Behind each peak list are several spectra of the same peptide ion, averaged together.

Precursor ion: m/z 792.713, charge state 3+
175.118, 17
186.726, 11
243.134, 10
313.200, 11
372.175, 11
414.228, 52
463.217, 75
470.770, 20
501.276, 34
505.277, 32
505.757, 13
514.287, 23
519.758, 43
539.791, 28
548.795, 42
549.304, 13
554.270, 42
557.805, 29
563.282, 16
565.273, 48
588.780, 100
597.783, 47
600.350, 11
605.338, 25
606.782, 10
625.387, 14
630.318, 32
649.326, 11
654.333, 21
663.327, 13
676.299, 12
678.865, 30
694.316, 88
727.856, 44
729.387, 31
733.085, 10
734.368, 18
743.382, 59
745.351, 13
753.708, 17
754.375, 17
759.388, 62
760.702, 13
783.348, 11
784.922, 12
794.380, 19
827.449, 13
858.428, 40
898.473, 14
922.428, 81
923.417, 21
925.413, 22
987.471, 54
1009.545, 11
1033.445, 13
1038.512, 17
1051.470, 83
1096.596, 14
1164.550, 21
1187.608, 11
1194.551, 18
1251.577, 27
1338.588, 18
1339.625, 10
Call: (itraq4)-ARAS(ph)LSDLSSLEEVEGM(ox)SVR (prob. 90%); else (itraq4)-ARASLS(ph)DLSSLEEVEGM(ox)SVR (prob. 10%)
The peaks do not settle the modification site.
Explained intensity: 71%
Protein's organism: Mus musculus
Ion assignments (best match): y1 = 175.118, LE internal = 243.134, b5-H3PO4 2+ = 313.200, LEE internal = 372.175, b7-H3PO4 2+ = 414.228, b7 2+ = 463.217, b8-H3PO4 2+ = 470.770, y5-CH4SO = 501.276, b9-H3PO4 2+ = 514.287, b8 2+ = 519.758, b9-H2O 2+ = 554.270, b10-H3PO4 2+ = 557.805, b9 2+ = 563.282, y5 = 565.273, b10-H2O 2+ = 597.783, b10 2+ = 606.782, b5-H3PO4 = 625.387, y6-CH4SO = 630.318, b11-H2O 2+ = 654.333, b11 2+ = 663.327, y6-H2O = 676.299, b12-H3PO4 2+ = 678.865, y6 = 694.316, b12 2+ = 727.856, y7-CH4SO = 729.387, b13-H3PO4 2+ = 743.382, b13-H2O 2+ = 783.348, b7-H3PO4 = 827.449, y8-CH4SO = 858.428, y8 = 922.428, y8 isotope = 923.417, b7 = 925.413, y9-CH4SO = 987.471, y9-H2O = 1033.445, b8 = 1038.512, y9 = 1051.470, y10 = 1164.550, b10-H2O = 1194.551, y11 = 1251.577, y12 = 1338.588

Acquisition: Derived from Mus musculus. Precursors were fragmented using HCD.